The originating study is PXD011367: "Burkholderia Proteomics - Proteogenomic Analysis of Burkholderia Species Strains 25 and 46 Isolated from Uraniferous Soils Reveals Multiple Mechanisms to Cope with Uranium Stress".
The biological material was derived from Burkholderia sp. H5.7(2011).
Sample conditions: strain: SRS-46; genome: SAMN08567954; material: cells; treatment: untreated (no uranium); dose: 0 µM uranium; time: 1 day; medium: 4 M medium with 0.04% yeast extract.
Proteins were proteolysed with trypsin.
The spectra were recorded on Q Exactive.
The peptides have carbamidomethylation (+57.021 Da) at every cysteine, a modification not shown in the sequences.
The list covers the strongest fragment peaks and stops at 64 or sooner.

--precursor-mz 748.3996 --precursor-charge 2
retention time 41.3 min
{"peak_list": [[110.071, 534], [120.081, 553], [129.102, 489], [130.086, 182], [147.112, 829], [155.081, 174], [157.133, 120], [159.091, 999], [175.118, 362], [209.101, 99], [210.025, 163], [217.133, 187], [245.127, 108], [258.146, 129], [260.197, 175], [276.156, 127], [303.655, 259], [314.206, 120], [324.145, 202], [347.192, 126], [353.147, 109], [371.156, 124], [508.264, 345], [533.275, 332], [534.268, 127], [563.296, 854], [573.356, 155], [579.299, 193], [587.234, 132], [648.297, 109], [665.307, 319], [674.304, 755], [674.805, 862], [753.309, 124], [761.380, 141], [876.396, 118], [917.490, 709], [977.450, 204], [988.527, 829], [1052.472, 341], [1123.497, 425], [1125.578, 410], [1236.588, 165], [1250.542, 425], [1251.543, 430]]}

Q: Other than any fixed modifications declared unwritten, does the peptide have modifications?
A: No, none.

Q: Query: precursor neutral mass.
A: Using (m/z − 1.00728) × 2, the mass is 1494.785 Da.

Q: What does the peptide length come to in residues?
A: 14 residues.

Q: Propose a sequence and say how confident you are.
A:
- ALWHAGATDEALLK, probability 0.99

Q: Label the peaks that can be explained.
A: imm. H = 110.071, y1-H2O = 129.102, y1-NH3 = 130.086, y1 = 147.112, a2 = 157.133, imm. W = 159.091, int. HA = 209.101, y2 = 260.197, int. WH = 324.145, b4 = 508.264, y11²⁺ = 563.296, y5 = 573.356, b5 = 579.299, y9 = 917.490, y10 = 988.527, b10 = 1052.472, b11 = 1123.497, y11 = 1125.578, b12 = 1236.588
Looks chimeric with: FPGSETDLDWAEK, charge 2, m/z 747.84; its peaks: b2 = 245.127, y3 = 347.192, y5 = 648.297, y6 = 761.380, y8 = 977.450, y11 = 1250.542